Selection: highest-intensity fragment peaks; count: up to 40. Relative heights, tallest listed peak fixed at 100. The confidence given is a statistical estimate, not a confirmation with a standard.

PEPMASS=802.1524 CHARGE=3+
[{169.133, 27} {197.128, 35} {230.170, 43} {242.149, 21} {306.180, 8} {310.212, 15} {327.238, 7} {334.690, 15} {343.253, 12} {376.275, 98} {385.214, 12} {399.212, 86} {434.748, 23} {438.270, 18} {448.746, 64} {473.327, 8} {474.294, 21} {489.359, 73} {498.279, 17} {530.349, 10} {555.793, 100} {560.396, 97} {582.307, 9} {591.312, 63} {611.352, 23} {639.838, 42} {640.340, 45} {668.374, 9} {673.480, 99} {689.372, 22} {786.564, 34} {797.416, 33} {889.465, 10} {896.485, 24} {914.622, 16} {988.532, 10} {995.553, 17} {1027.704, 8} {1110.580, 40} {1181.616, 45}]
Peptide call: (+229.16)-IMHGEVVDAPVLQILAIK(+229.16), confident
Precursor error: +1.0 ppm
Share of listed intensity explained: 94%
Bond coverage: 17 of 17
Peak annotations:
| m/z | ion |
|---|---|
| 169.13 | int(PV-CO) |
| 197.13 | int(PV) |
| 230.17 | intact tag |
| 242.15 | int(LQ) |
| 306.18 | b3(2+) |
| 310.21 | int(PVL) |
| 334.69 | b4(2+) |
| 343.25 | b1 |
| 376.28 | y1 |
| 399.21 | b5(2+) |
| 438.27 | int(PVLQ) |
| 448.75 | b6(2+) |
| 474.29 | b2 |
| 489.36 | y2 |
| 498.28 | b7(2+) |
| 555.79 | b8(2+) |
| 560.40 | y3 |
| 582.31 | b9-H2O(2+) |
| 591.31 | b9(2+) |
| 611.35 | b3 |
| 639.84 | b10(2+) |
| 640.34 | b10(2+) M+1 |
| 668.37 | b4 |
| 673.48 | y4 |
| 689.37 | b11(2+) |
| 786.56 | y5 |
| 797.42 | b5 |
| 896.49 | b6 |
| 914.62 | y6 |
| 995.55 | b7 |
| 1027.70 | y7 |
| 1110.58 | b8 |
| 1181.62 | b9 |

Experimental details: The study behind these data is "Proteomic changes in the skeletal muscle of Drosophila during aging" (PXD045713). Taxon: Drosophila melanogaster. Proteins were digested with trypsin. The instrument in this experiment was Orbitrap Fusion; ions were fragmented by HCD.